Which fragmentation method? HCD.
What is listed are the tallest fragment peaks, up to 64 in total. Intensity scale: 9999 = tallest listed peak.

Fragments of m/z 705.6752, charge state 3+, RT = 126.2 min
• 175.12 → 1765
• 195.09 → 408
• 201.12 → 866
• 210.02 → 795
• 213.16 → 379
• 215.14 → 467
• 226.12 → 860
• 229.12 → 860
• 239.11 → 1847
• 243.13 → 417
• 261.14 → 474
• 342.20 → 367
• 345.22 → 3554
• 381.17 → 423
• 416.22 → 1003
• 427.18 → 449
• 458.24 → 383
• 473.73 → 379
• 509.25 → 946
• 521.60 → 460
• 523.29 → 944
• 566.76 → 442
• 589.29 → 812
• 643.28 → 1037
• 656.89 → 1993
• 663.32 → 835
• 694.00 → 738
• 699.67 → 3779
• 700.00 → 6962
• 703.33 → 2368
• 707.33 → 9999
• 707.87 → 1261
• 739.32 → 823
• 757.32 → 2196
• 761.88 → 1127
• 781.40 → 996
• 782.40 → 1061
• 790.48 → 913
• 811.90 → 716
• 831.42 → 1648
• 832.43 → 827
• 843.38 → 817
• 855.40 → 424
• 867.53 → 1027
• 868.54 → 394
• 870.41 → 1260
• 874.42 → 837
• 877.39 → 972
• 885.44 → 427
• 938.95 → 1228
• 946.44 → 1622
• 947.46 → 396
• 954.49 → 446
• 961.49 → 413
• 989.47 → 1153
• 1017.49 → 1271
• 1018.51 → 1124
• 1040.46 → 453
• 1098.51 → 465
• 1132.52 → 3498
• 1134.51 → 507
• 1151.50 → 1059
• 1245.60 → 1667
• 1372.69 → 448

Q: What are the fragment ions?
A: 175.12 y1, 345.22 y3, 589.29 y5, 703.33 y6, 831.42 y7, 416.22 y7 2+, 946.44 y8, 473.73 y8 2+, 1017.49 y9, 509.25 y9 2+, 1132.52 y10, 566.76 y10 2+, 1245.60 y11, 874.42 y15 2+, 938.95 y16 2+, 989.47 y17 2+, 239.11 b2, 643.28 b5, 757.32 b6, 870.41 b7, 1098.51 b9, 739.32 b6-H2O, 877.39 b15-NH3 2+, 699.67 precursor-H2O 3+, 700.00 precursor-NH3 3+, 201.12 int LD-CO, 229.12 int LD, 342.20 int LLD

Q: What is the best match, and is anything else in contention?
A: HTEFQNLLDADKNEDLGR, probability 0.99

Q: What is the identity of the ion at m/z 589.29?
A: The peak at m/z 589.29 is y5: the last 5 residues (EDLGR), charge 1+.